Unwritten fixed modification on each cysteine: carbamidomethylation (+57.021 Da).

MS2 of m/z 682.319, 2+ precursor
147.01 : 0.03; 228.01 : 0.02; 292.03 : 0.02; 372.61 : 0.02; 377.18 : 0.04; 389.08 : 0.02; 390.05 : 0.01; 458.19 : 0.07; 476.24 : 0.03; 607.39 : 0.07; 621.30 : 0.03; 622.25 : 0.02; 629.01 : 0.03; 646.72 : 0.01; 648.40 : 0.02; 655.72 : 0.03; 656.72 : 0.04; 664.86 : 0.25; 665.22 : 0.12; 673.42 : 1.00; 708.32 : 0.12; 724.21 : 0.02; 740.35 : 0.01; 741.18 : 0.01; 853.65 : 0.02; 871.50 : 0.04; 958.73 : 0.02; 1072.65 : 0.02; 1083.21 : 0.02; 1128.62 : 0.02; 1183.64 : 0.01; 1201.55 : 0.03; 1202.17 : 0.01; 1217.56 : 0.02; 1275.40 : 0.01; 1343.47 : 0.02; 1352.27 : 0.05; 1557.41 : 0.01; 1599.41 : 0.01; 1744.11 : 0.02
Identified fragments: 147.01 y1; 377.18 y3; 607.39 y5; 708.32 y6; 871.50 y7; 1072.65 y9; 292.03 b2; 389.08 b3-NH3; 476.24 b4-NH3; 740.35 b6-NH3; 673.42 prec-H2O^2
ID: QYNSYTTEMVK (99%)
Molecular formula: C59H90N14O21S
Calculated mass: 1362.6126 Da
Matched intensity: 59%
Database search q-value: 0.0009
From protein: 6-oxocyclohex-1-ene-1-carbonyl-CoA hydratase (oah, A0A975BRH0)
Location: 63-73
Protein's organism: Desulfonema magnum
Order not shown by the fragments: Q1-Y2, N3-S4, T7-E8, M9-V10

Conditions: Taxonomy: Desulfonema magnum str. Montpellier. Sample details: material: cells; medium: 4-hydroxybenzoate; extract: whole-cell lysate, in-solution tryptic digest (shotgun). Proteins were digested with trypsin. Analysis was carried out on Bruker Daltonics amaZon series. Fragment tolerance: 0.5 m/z.